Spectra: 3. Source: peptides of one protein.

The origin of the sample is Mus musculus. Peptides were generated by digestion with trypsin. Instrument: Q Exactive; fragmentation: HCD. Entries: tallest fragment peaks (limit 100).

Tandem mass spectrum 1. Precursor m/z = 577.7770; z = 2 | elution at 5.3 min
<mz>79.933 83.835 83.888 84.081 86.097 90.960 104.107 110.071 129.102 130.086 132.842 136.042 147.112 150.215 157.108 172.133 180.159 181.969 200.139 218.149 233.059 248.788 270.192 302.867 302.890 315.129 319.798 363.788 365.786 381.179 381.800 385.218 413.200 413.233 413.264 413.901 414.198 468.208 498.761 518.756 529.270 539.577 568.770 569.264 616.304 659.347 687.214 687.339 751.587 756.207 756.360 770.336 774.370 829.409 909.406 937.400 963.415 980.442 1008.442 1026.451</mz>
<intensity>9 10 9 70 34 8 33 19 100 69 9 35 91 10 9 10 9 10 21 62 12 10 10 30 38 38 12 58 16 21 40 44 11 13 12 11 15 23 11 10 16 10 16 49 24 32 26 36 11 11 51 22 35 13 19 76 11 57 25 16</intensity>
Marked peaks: Imm-K-NH3 at 84.08; Imm-L/I at 86.10; y1-H2O at 129.10; y1-NH3 at 130.09; y1 at 147.11; y2-H2O at 200.14; y2 at 218.15; b2 at 270.19; y3 at 381.18; b3 at 385.22; y4 at 468.21; b5 at 529.27; parent-H2O++ at 568.77; parent-NH3++ at 569.26; b6 at 616.30; a7 at 659.35; b7 at 687.34; b8-H2O at 756.36; y8 at 770.34; b8 at 774.37; a9 at 909.41; b9 at 937.40; y10-H2O at 980.44; b10 at 1008.44
Sequence: RLDSGSASM(+31.99)AK - strong, 90%

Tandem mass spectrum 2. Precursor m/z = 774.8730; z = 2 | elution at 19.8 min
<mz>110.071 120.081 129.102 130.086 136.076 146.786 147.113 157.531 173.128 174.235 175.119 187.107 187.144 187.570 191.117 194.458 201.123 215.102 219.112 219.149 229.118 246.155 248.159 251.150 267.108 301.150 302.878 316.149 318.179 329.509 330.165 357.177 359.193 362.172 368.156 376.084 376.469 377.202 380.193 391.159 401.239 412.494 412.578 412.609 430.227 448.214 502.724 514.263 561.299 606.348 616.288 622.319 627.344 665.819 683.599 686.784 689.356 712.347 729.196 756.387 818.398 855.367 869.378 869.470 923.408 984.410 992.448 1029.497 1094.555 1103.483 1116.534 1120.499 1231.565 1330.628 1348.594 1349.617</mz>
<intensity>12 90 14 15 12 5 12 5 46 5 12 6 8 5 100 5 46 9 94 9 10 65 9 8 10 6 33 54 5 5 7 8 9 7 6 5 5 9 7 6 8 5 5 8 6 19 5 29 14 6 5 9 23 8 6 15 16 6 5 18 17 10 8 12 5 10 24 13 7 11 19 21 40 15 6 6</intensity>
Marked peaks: Imm-H at 110.07; Imm-F at 120.08; y1-H2O at 129.10; y1-NH3 at 130.09; y1 at 147.11; int. VD-CO at 187.11; a2 at 191.12; int. VD at 215.10; b2 at 219.11; y2 at 248.16; int. LH at 251.15; int. HE at 267.11; b3 at 318.18; y3-H2O at 359.19; int. FVD at 362.17; int. HET at 368.16; y3 at 377.20; int. Q(+0.98)LH at 380.19; y4 at 514.26; y10++ at 616.29; y5 at 627.34; y11++ at 665.82; y6 at 756.39; y7 at 869.47; y8 at 1029.50; y9 at 1116.53; y10 at 1231.57; y11 at 1330.63
Sequence: AFVDSC(+57.02)LQ(+0.98)LHETK - very strong, 99%

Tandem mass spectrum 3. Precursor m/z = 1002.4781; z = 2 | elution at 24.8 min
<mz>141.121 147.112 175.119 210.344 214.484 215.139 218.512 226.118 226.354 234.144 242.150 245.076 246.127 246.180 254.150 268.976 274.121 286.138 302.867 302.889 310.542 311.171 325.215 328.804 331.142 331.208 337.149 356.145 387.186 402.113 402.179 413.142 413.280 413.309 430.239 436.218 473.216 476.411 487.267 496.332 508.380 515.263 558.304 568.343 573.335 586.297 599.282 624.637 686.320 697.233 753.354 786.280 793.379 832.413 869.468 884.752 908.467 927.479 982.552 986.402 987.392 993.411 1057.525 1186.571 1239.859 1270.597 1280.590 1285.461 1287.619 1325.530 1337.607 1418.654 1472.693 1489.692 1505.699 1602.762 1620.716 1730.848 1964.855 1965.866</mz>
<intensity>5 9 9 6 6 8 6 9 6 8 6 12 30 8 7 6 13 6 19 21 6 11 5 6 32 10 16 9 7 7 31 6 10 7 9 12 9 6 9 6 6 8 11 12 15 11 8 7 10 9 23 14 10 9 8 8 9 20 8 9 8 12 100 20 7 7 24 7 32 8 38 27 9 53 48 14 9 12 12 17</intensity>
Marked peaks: y1 at 175.12; int. PGA at 226.12; int. IGA at 242.15; a2 at 246.13; b2 at 274.12; int. Q(+0.98)GV at 286.14; b3 at 331.14; y3 at 331.21; b4 at 402.18; a5 at 487.27; b5 at 515.26; a6 at 558.30; y5 at 573.34; b6 at 586.30; y16-NH3++ at 793.38; y8 at 832.41; y11 at 1057.53; y12 at 1186.57; y13-NH3 at 1270.60; y13 at 1287.62; y14 at 1418.65; y15 at 1489.69; y16 at 1602.76; y18 at 1730.85
Sequence: C(+57.02)IGAIAMTEPGAGSDLQ(+0.98)GVR - very strong, 98%

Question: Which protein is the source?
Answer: Long-chain specific acyl-CoA dehydrogenase, mitochondrial (Acadl, P51174).

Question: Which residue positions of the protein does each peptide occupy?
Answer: CIGAIAMTEPGAGSDLQGVR (166-185), AFVDSCLQLHETK (346-358), RLDSGSASMAK (359-369).

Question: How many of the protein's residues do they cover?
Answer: The protein has 430 residues and they cover 44 of them (10%).